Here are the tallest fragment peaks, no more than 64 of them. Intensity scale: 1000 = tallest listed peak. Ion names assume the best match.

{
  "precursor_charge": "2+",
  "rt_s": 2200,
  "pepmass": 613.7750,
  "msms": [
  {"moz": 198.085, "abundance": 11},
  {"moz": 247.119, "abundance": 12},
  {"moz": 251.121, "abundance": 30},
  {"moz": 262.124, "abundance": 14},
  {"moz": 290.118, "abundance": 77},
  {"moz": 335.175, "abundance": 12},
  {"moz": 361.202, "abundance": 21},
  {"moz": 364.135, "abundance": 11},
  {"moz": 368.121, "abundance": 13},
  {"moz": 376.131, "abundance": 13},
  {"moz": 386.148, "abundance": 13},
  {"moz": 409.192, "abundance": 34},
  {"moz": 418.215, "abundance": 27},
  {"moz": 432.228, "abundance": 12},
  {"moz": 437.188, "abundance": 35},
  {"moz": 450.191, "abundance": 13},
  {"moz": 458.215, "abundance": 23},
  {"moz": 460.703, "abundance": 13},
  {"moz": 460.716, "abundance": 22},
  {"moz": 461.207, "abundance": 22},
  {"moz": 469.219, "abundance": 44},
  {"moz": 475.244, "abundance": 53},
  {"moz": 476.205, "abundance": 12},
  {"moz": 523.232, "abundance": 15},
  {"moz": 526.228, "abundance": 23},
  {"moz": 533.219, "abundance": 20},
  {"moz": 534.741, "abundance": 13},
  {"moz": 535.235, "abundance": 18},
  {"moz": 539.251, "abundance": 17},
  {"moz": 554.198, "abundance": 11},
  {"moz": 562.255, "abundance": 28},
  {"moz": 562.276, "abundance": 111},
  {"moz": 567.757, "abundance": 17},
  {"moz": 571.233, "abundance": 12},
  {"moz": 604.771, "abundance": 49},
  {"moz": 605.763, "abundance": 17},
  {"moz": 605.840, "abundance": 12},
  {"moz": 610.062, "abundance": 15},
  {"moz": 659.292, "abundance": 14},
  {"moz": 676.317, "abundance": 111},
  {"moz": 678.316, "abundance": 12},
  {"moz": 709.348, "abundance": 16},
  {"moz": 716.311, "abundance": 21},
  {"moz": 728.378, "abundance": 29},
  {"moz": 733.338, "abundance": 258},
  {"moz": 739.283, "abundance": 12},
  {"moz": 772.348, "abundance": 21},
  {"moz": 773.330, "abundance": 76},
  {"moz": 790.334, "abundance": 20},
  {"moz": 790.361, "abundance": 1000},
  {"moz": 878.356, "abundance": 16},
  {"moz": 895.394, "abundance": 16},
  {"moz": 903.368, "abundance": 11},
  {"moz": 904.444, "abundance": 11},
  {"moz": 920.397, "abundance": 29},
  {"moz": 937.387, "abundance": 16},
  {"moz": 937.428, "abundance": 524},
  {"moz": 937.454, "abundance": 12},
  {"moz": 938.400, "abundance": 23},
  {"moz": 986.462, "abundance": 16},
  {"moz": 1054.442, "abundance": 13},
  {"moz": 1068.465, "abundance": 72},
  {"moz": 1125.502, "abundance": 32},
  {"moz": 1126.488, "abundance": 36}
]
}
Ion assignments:
y2: 361.202
y3: 475.244
y4: 562.276
y5: 676.317
y6: 733.338
y7: 790.361
y8: 937.428
y8^2: 469.219
y9: 1068.465
y9^2: 534.741
y10: 1125.502
b3: 290.118
b4: 437.188
y3-17: 458.215
y5-17: 659.292
y6-17: 716.311
y7-18: 772.348
y7-17: 773.330
y8-17: 920.397
y8-17^2: 460.703
y9-17^2: 526.228
b5-18: 476.205
b6-18: 533.219
a3: 262.124
a4: 409.192
p-18^2: 604.771
Assignment: TGMFGGNSNWR
Estimated probability: 0.99
Chemical formula: C52H75N17O16S; Monoisotopic mass: 1225.5298 Da; Cleavages seen: 9 of 10; Observed mass: 1225.535 Da; Residues the ladder does not order: W10-R11

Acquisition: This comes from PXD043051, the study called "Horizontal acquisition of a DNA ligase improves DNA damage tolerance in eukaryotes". The material is from Adineta vaga. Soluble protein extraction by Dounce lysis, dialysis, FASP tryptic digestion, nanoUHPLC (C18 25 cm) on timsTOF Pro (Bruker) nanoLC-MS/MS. Recorded for this sample: material: whole animal soluble protein extract. Proteolytic enzyme: trypsin. Measurements were performed with timsTOF Pro as the instrument.